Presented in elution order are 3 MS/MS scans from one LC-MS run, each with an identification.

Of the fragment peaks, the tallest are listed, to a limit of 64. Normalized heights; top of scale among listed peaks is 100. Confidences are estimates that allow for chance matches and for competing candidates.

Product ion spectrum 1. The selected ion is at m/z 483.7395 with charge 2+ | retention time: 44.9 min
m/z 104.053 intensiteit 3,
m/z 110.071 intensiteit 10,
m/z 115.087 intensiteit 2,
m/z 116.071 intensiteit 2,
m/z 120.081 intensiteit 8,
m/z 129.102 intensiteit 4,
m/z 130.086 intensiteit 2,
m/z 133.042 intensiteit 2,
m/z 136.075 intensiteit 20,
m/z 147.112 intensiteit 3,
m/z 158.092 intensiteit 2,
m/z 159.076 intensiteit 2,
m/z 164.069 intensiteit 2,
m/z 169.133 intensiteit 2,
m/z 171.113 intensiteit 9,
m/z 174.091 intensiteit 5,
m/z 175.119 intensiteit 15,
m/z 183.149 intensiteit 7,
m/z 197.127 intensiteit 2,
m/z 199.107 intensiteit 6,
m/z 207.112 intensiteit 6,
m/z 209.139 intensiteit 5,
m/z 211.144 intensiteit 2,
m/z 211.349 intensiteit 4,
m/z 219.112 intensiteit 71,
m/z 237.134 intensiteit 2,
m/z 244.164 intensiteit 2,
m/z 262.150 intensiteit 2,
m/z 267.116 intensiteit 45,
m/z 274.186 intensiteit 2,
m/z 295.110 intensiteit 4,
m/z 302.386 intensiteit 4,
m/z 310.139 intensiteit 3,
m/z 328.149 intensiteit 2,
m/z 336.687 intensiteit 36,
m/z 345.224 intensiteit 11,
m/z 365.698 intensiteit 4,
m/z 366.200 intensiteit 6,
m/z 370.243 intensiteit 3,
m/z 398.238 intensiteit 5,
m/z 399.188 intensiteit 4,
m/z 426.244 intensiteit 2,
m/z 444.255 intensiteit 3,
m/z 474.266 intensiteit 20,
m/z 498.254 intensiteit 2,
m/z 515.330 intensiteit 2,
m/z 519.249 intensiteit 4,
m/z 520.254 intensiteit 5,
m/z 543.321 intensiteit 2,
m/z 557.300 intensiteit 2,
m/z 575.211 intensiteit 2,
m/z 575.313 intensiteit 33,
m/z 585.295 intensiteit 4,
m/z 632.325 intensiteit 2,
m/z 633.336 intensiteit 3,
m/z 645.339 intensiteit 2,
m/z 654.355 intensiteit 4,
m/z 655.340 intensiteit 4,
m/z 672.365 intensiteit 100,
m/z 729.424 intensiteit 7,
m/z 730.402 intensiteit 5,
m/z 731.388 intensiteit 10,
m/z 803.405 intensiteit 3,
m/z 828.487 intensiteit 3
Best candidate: YMPTEAVR
How sure: 99%
Modifications: none | Error: +0.4 ppm | Bond coverage: 7 of 7 | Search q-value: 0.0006 | Residues whose order the peaks leave open: none
Ion assignments:
m/z 104.053 intensiteit 3 = immonium M,
m/z 110.071 intensiteit 10 = unknown,
m/z 115.087 intensiteit 2 = unknown,
m/z 116.071 intensiteit 2 = unknown,
m/z 120.081 intensiteit 8 = unknown,
m/z 129.102 intensiteit 4 = unknown,
m/z 130.086 intensiteit 2 = unknown,
m/z 133.042 intensiteit 2 = unknown,
m/z 136.075 intensiteit 20 = immonium Y,
m/z 147.112 intensiteit 3 = unknown,
m/z 158.092 intensiteit 2 = y1-17,
m/z 159.076 intensiteit 2 = unknown,
m/z 164.069 intensiteit 2 = unknown,
m/z 169.133 intensiteit 2 = unknown,
m/z 171.113 intensiteit 9 = internal-AV,
m/z 174.091 intensiteit 5 = unknown,
m/z 175.119 intensiteit 15 = y1,
m/z 183.149 intensiteit 7 = unknown,
m/z 197.127 intensiteit 2 = unknown,
m/z 199.107 intensiteit 6 = internal-PT,
m/z 207.112 intensiteit 6 = unknown,
m/z 209.139 intensiteit 5 = unknown,
m/z 211.144 intensiteit 2 = unknown,
m/z 211.349 intensiteit 4 = unknown,
m/z 219.112 intensiteit 71 = unknown,
m/z 237.134 intensiteit 2 = unknown,
m/z 244.164 intensiteit 2 = unknown,
m/z 262.150 intensiteit 2 = unknown,
m/z 267.116 intensiteit 45 = a2,
m/z 274.186 intensiteit 2 = y2,
m/z 295.110 intensiteit 4 = b2,
m/z 302.386 intensiteit 4 = unknown,
m/z 310.139 intensiteit 3 = internal-PTE-18,
m/z 328.149 intensiteit 2 = internal-PTE,
m/z 336.687 intensiteit 36 = y6^2,
m/z 345.224 intensiteit 11 = y3,
m/z 365.698 intensiteit 4 = unknown,
m/z 366.200 intensiteit 6 = unknown,
m/z 370.243 intensiteit 3 = unknown,
m/z 398.238 intensiteit 5 = unknown,
m/z 399.188 intensiteit 4 = internal-PTEA,
m/z 426.244 intensiteit 2 = unknown,
m/z 444.255 intensiteit 3 = unknown,
m/z 474.266 intensiteit 20 = y4,
m/z 498.254 intensiteit 2 = internal-PTEAV,
m/z 515.330 intensiteit 2 = unknown,
m/z 519.249 intensiteit 4 = unknown,
m/z 520.254 intensiteit 5 = unknown,
m/z 543.321 intensiteit 2 = unknown,
m/z 557.300 intensiteit 2 = y5-18,
m/z 575.211 intensiteit 2 = unknown,
m/z 575.313 intensiteit 33 = y5,
m/z 585.295 intensiteit 4 = unknown,
m/z 632.325 intensiteit 2 = unknown,
m/z 633.336 intensiteit 3 = unknown,
m/z 645.339 intensiteit 2 = unknown,
m/z 654.355 intensiteit 4 = y6-18,
m/z 655.340 intensiteit 4 = y6-17,
m/z 672.365 intensiteit 100 = y6,
m/z 729.424 intensiteit 7 = unknown,
m/z 730.402 intensiteit 5 = unknown,
m/z 731.388 intensiteit 10 = unknown,
m/z 803.405 intensiteit 3 = y7,
m/z 828.487 intensiteit 3 = unknown

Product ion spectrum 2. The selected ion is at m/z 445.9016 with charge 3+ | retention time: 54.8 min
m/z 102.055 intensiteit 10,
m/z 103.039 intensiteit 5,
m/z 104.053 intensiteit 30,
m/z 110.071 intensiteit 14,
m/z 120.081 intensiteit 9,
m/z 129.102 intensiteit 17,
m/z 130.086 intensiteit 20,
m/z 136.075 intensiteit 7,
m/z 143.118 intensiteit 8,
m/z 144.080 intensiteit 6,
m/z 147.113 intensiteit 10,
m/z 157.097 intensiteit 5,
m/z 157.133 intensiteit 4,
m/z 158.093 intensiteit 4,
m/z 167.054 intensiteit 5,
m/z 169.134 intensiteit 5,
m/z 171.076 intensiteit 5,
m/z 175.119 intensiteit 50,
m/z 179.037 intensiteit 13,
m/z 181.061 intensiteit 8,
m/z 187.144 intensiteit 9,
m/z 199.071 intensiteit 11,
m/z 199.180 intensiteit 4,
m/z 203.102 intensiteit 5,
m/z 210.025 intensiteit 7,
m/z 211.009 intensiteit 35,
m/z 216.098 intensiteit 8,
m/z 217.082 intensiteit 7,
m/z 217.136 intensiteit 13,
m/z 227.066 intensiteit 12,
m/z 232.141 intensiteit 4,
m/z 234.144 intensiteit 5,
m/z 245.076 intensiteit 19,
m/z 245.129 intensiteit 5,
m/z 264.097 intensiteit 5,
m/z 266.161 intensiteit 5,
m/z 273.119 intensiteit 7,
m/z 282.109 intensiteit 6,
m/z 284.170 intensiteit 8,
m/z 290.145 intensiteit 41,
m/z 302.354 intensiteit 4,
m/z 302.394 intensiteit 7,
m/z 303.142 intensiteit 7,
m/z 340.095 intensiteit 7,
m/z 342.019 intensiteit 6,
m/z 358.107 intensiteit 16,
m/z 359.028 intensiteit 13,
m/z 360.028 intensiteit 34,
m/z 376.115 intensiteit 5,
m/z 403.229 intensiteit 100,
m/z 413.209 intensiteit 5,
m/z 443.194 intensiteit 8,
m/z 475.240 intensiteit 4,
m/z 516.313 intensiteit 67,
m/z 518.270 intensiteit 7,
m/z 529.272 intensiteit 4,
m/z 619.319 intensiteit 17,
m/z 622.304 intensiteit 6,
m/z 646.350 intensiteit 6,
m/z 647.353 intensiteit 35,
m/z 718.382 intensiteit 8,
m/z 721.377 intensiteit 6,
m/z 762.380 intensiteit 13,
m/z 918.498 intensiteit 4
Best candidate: TTNTSLVTSFHK
How sure: 90%
Modifications: none | Error: -0.0 ppm | Bond coverage: 7 of 11 | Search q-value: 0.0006 | Residues whose order the peaks leave open: N3-T4, S5-L6, S9-F10
Ion assignments:
m/z 102.055 intensiteit 10 = unknown,
m/z 103.039 intensiteit 5 = unknown,
m/z 104.053 intensiteit 30 = unknown,
m/z 110.071 intensiteit 14 = immonium H,
m/z 120.081 intensiteit 9 = immonium F,
m/z 129.102 intensiteit 17 = y1-18,
m/z 130.086 intensiteit 20 = y1-17,
m/z 136.075 intensiteit 7 = unknown,
m/z 143.118 intensiteit 8 = unknown,
m/z 144.080 intensiteit 6 = unknown,
m/z 147.113 intensiteit 10 = y1,
m/z 157.097 intensiteit 5 = unknown,
m/z 157.133 intensiteit 4 = unknown,
m/z 158.093 intensiteit 4 = unknown,
m/z 167.054 intensiteit 5 = unknown,
m/z 169.134 intensiteit 5 = unknown,
m/z 171.076 intensiteit 5 = unknown,
m/z 175.119 intensiteit 50 = unknown,
m/z 179.037 intensiteit 13 = unknown,
m/z 181.061 intensiteit 8 = unknown,
m/z 187.144 intensiteit 9 = unknown,
m/z 199.071 intensiteit 11 = unknown,
m/z 199.180 intensiteit 4 = unknown,
m/z 203.102 intensiteit 5 = b2,
m/z 210.025 intensiteit 7 = unknown,
m/z 211.009 intensiteit 35 = unknown,
m/z 216.098 intensiteit 8 = unknown,
m/z 217.082 intensiteit 7 = unknown,
m/z 217.136 intensiteit 13 = unknown,
m/z 227.066 intensiteit 12 = unknown,
m/z 232.141 intensiteit 4 = unknown,
m/z 234.144 intensiteit 5 = unknown,
m/z 245.076 intensiteit 19 = unknown,
m/z 245.129 intensiteit 5 = unknown,
m/z 264.097 intensiteit 5 = unknown,
m/z 266.161 intensiteit 5 = y2-18,
m/z 273.119 intensiteit 7 = unknown,
m/z 282.109 intensiteit 6 = unknown,
m/z 284.170 intensiteit 8 = y2,
m/z 290.145 intensiteit 41 = unknown,
m/z 302.354 intensiteit 4 = unknown,
m/z 302.394 intensiteit 7 = unknown,
m/z 303.142 intensiteit 7 = unknown,
m/z 340.095 intensiteit 7 = unknown,
m/z 342.019 intensiteit 6 = unknown,
m/z 358.107 intensiteit 16 = unknown,
m/z 359.028 intensiteit 13 = unknown,
m/z 360.028 intensiteit 34 = unknown,
m/z 376.115 intensiteit 5 = unknown,
m/z 403.229 intensiteit 100 = unknown,
m/z 413.209 intensiteit 5 = unknown,
m/z 443.194 intensiteit 8 = unknown,
m/z 475.240 intensiteit 4 = unknown,
m/z 516.313 intensiteit 67 = unknown,
m/z 518.270 intensiteit 7 = y4,
m/z 529.272 intensiteit 4 = unknown,
m/z 619.319 intensiteit 17 = y5,
m/z 622.304 intensiteit 6 = unknown,
m/z 646.350 intensiteit 6 = unknown,
m/z 647.353 intensiteit 35 = unknown,
m/z 718.382 intensiteit 8 = y6,
m/z 721.377 intensiteit 6 = unknown,
m/z 762.380 intensiteit 13 = unknown,
m/z 918.498 intensiteit 4 = y8

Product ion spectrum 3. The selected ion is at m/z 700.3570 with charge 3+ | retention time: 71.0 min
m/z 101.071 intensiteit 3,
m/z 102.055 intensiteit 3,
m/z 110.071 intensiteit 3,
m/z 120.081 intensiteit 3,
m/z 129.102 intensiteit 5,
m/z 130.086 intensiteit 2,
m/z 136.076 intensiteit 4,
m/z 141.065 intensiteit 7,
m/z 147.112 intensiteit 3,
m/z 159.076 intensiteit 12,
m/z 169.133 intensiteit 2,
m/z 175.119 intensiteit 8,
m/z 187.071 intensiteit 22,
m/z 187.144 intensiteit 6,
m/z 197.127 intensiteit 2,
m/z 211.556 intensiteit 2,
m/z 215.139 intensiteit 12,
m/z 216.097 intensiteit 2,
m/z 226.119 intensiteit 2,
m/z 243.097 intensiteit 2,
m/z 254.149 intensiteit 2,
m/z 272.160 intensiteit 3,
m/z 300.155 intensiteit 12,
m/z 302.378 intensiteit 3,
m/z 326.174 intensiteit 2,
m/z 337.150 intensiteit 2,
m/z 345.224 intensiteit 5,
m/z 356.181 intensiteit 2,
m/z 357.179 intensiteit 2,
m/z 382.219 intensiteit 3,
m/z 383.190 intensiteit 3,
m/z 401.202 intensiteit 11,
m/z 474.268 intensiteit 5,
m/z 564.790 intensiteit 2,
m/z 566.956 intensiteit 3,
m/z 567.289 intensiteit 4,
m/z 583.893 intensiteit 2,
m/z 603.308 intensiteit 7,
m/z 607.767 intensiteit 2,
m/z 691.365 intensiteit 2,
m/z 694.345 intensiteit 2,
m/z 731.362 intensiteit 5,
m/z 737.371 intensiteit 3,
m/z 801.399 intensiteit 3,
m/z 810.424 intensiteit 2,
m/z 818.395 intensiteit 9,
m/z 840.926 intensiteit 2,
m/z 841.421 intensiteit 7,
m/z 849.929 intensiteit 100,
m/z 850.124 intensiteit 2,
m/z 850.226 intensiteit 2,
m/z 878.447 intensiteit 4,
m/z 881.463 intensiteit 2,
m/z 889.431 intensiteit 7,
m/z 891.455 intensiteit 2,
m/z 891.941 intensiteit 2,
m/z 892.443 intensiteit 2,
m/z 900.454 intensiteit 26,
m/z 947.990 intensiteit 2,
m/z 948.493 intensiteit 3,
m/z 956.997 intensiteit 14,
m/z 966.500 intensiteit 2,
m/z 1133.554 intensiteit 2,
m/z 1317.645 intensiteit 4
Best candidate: GELTPQRPSPFASQEEGLR
How sure: 99%
Modifications: none | Error: +2.3 ppm | Bond coverage: 14 of 18 | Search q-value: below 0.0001 | Residues whose order the peaks leave open: G1-E2, P8-S9, P10-F11, G17-L18
Ion assignments:
m/z 101.071 intensiteit 3 = immonium Q,
m/z 102.055 intensiteit 3 = immonium E,
m/z 110.071 intensiteit 3 = unknown,
m/z 120.081 intensiteit 3 = immonium F,
m/z 129.102 intensiteit 5 = unknown,
m/z 130.086 intensiteit 2 = unknown,
m/z 136.076 intensiteit 4 = unknown,
m/z 141.065 intensiteit 7 = unknown,
m/z 147.112 intensiteit 3 = unknown,
m/z 159.076 intensiteit 12 = a2,
m/z 169.133 intensiteit 2 = unknown,
m/z 175.119 intensiteit 8 = y1,
m/z 187.071 intensiteit 22 = b2,
m/z 187.144 intensiteit 6 = internal-LT-28,
m/z 197.127 intensiteit 2 = internal-LT-18,
m/z 211.556 intensiteit 2 = unknown,
m/z 215.139 intensiteit 12 = internal-LT,
m/z 216.097 intensiteit 2 = internal-SQ,
m/z 226.119 intensiteit 2 = internal-PQ,
m/z 243.097 intensiteit 2 = unknown,
m/z 254.149 intensiteit 2 = unknown,
m/z 272.160 intensiteit 3 = a3,
m/z 300.155 intensiteit 12 = b3,
m/z 302.378 intensiteit 3 = unknown,
m/z 326.174 intensiteit 2 = unknown,
m/z 337.150 intensiteit 2 = unknown,
m/z 345.224 intensiteit 5 = y3,
m/z 356.181 intensiteit 2 = unknown,
m/z 357.179 intensiteit 2 = y6-18^2,
m/z 382.219 intensiteit 3 = internal-PQR,
m/z 383.190 intensiteit 3 = b4-18,
m/z 401.202 intensiteit 11 = b4,
m/z 474.268 intensiteit 5 = y4,
m/z 564.790 intensiteit 2 = unknown,
m/z 566.956 intensiteit 3 = unknown,
m/z 567.289 intensiteit 4 = y10^2,
m/z 583.893 intensiteit 2 = unknown,
m/z 603.308 intensiteit 7 = y5,
m/z 607.767 intensiteit 2 = unknown,
m/z 691.365 intensiteit 2 = unknown,
m/z 694.345 intensiteit 2 = precursor-18^3,
m/z 731.362 intensiteit 5 = y6,
m/z 737.371 intensiteit 3 = y13^2,
m/z 801.399 intensiteit 3 = y14^2,
m/z 810.424 intensiteit 2 = unknown,
m/z 818.395 intensiteit 9 = y7,
m/z 840.926 intensiteit 2 = y15-18^2,
m/z 841.421 intensiteit 7 = y15-17^2,
m/z 849.929 intensiteit 100 = y15^2,
m/z 850.124 intensiteit 2 = unknown,
m/z 850.226 intensiteit 2 = unknown,
m/z 878.447 intensiteit 4 = unknown,
m/z 881.463 intensiteit 2 = unknown,
m/z 889.431 intensiteit 7 = y8,
m/z 891.455 intensiteit 2 = y16-18^2,
m/z 891.941 intensiteit 2 = y16-17^2,
m/z 892.443 intensiteit 2 = y16-17^2 M+1,
m/z 900.454 intensiteit 26 = y16^2,
m/z 947.990 intensiteit 2 = y17-18^2,
m/z 948.493 intensiteit 3 = b9-18,
m/z 956.997 intensiteit 14 = y17^2,
m/z 966.500 intensiteit 2 = b9,
m/z 1133.554 intensiteit 2 = y10,
m/z 1317.645 intensiteit 4 = y12

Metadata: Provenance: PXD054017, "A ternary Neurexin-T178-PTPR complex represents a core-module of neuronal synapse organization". The study's record names Mus musculus and Rattus norvegicus. The enzyme used for digestion was trypsin. Fragmentation = HCD.